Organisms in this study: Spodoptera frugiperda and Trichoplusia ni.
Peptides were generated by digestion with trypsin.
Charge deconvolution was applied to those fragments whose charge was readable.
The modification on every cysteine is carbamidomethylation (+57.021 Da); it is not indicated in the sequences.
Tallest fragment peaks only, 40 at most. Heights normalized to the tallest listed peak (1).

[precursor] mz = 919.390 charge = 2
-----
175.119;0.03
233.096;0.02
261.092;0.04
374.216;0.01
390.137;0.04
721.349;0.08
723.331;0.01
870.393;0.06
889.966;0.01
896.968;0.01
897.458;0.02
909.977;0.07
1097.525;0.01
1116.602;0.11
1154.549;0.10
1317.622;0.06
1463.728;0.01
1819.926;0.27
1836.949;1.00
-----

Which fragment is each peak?
y1 +R at 175.119, y7 at 723.331, y8 +F at 870.393, y10 +NI at 1097.525, y11 +G at 1154.549, y12 +Y at 1317.622, b2 +ME at 261.092, b3 +E at 390.137, a2 at 233.096

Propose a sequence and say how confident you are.
MEEMYGNIFSETGSSR
Assignment confidence: very high

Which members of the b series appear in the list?
b2 and b3.